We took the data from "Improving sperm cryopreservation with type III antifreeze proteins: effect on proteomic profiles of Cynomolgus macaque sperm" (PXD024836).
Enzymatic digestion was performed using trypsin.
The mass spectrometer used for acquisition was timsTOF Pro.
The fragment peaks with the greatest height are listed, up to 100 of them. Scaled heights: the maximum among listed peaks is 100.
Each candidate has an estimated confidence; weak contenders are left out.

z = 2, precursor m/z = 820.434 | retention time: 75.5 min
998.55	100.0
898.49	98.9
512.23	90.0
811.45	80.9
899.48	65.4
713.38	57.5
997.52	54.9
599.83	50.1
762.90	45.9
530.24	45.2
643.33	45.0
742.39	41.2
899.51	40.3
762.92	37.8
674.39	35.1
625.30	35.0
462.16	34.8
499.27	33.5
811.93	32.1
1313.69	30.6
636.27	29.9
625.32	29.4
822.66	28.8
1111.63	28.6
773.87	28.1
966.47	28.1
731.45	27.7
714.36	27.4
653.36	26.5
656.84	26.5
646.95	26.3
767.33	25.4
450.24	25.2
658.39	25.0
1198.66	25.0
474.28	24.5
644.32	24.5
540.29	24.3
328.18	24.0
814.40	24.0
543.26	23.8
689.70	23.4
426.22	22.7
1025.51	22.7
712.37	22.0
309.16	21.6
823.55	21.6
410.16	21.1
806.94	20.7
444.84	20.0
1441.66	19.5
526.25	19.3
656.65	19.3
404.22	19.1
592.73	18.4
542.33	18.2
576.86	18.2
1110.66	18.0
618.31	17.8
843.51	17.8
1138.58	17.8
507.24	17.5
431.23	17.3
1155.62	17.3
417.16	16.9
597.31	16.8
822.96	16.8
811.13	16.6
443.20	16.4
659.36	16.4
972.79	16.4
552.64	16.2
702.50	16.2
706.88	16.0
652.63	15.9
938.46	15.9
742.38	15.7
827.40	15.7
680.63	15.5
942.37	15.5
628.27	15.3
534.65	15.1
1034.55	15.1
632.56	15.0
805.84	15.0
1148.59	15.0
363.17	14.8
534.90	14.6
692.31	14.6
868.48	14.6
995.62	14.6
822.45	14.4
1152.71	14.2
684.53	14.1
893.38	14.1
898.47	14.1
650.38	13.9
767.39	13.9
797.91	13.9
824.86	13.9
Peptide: DVIDSLVSHSLWLR (confidence 99%)
Mods: none
Molecular formula: C74H118N20O22
Calculated mass: 1638.8730 Da
Explained intensity: 29%
Backbone bonds with an ion: 9 of 13
Precursor neutral mass: 1638.853 Da
Residues whose order the peaks leave open: D4-S5, S10-L11, W12-R14
Ions assigned: 328.18 (b3) | 474.28 (y3) | 499.27 (y8^2) | 512.23 (b5-18) | 530.24 (b5) | 625.32 (b6-18) | 643.33 (b6) | 656.84 (y11^2) | 674.39 (y5) | 713.38 (y12^2) | 742.39 (b7) | 762.92 (y13^2) | 811.45 (y6) | 811.93 (precursor-17^2) | 898.49 (y7) | 966.47 (b9) | 1110.66 (y9) | 1148.59 (b11-18)